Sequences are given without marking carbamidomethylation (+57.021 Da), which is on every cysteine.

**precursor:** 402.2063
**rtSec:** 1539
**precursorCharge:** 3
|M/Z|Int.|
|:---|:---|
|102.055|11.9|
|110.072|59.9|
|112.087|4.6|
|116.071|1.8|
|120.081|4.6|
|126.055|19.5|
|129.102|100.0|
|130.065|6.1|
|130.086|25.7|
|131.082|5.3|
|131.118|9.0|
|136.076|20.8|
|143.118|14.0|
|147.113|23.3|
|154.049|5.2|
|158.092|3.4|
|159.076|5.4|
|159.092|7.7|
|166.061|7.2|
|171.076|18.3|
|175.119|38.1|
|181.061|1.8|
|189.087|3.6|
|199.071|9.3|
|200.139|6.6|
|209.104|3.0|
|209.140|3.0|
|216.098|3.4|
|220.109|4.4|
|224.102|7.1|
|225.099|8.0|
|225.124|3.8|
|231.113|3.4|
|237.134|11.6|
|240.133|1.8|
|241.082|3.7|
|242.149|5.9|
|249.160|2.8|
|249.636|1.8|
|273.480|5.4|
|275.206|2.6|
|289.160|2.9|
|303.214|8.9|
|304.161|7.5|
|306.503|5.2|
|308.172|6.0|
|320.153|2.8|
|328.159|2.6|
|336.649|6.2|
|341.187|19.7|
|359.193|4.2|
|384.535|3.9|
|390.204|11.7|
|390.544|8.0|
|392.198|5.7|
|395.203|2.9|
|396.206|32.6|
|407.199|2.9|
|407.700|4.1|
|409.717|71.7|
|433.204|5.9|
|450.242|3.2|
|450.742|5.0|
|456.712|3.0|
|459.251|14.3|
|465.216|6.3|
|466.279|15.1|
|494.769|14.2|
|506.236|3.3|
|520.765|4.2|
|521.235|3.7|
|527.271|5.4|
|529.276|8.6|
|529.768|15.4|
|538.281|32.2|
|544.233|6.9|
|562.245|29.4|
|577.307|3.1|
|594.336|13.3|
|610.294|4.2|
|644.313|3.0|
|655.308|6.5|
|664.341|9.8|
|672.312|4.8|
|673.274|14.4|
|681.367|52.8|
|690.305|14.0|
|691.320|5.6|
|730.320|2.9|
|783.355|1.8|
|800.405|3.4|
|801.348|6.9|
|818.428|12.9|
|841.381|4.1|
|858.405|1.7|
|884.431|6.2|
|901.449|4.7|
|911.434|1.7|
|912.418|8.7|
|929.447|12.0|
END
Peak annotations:
  175.119 y1 +R
  303.214 y2 +K
  466.279 y3 +Y
  594.336 y4 +Q
  681.367 y5 +S
  341.187 y5++
  818.428 y6 +H
  409.717 y6++
  459.251 y7++ +V
  306.503 y7+++
  494.769 y8++ +A
  538.281 y9++ +S
  359.193 y9+++
  158.092 y1-NH3
  577.307 y4-NH3
  289.160 y4-NH3++
  664.341 y5-NH3
  450.242 y7-H2O++
  450.742 y7-NH3++
  529.276 y9-H2O++
  529.768 y9-NH3++
  199.071 b2-H2O
  506.236 b5-H2O
  102.055 a1
  189.087 a2
  396.206 prec-H2O+++
  131.082 internal SA-CO
  159.076 internal SA
  209.140 internal VH-CO
  216.098 internal SQ
  225.099 internal HS
  237.134 internal VH
  308.172 internal AVH
  395.203 internal SAVH
  110.072 immonium H
  112.087 immonium R-NH3
  136.076 immonium Y
Candidate: ESAVHSQYKR
Match confidence: almost certain, 99%
Error: -2.1 ppm
Explained intensity: 51%
Protein's organism: Homo sapiens
Neutral mass: 1203.597 Da

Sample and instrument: Source organism: Homo sapiens. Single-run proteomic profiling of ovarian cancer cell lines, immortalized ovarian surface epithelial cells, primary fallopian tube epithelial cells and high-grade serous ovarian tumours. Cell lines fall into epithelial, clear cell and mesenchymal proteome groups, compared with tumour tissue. The sample: material: cell line; strain: PEO1. Protease: trypsin. Fragmentation mode: HCD.